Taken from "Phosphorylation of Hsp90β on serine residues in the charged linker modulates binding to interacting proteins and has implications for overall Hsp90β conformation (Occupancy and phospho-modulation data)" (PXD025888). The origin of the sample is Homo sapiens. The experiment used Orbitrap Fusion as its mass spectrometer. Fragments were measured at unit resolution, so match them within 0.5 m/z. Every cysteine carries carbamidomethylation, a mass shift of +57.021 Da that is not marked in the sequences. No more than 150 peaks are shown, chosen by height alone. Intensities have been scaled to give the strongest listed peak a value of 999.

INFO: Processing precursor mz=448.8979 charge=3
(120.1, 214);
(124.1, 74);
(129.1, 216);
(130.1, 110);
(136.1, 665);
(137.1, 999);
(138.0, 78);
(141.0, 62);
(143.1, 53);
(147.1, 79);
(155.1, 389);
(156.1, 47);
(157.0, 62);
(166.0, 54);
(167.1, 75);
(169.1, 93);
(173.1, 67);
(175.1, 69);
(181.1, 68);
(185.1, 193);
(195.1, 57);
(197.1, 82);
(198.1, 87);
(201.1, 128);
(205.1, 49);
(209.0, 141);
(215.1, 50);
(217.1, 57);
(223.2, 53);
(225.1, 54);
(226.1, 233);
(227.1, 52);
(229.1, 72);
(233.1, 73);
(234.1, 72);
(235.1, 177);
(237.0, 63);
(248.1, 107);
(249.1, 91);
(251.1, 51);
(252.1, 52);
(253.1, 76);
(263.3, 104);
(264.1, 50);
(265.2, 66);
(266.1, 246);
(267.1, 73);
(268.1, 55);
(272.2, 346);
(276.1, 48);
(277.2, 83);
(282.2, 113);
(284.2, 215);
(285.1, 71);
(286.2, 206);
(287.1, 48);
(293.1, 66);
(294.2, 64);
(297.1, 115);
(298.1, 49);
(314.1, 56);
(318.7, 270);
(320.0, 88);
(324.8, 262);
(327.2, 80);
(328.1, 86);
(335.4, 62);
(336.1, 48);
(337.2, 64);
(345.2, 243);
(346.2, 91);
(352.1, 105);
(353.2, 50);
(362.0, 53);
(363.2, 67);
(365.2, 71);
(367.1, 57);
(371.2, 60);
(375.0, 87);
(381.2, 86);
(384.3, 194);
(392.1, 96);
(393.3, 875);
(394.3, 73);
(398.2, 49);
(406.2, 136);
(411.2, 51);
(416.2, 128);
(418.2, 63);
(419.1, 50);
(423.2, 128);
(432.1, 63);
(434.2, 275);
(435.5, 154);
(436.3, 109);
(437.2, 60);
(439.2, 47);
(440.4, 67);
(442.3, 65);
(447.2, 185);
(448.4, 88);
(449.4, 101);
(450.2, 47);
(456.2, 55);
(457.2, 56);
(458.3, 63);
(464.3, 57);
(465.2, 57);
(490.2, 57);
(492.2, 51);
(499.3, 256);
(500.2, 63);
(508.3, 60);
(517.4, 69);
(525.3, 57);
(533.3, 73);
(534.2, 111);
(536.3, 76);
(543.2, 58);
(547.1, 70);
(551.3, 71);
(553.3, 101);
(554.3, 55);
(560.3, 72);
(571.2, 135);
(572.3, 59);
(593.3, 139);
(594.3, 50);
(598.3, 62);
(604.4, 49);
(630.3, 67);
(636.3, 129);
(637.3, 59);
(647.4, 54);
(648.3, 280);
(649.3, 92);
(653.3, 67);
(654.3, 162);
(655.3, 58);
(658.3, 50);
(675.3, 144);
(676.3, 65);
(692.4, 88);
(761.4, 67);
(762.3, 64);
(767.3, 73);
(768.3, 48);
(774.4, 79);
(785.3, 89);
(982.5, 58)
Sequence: HPQAHVDIYEK(+8)
Reliability: confident, 99%
Chemical formula: C54[13C]6H89N15[15N]2O18
Calculated mass: 1343.6713 Da
Intensity explained: 33%
Backbone bonds with an ion: 8 of 10
Protein match: NADPH:adrenodoxin oxidoreductase, mitochondrial (FDXR, P22570)
Location: 60-70
Peak identities: 137.1 [y1-H2O], 393.3 [b7(2+)], 136.1 [immonium Y], 155.1 [y1], 434.2 [b4], 266.1 [y2-H2O], 345.2 [b3-H2O], 284.2 [y2], 286.2 [b5(2+)], 235.1 [b2], 675.3 [y5], 406.2 [a4], 571.2 [b5], 416.2 [b4-H2O], 553.3 [b5-H2O], 785.3 [b7], 277.2 [b5-H2O(2+)], 774.4 [y6], 560.3 [y4], 363.2 [b3], 676.3 [y5+i], 572.3 [b5+i], 982.5 [y8]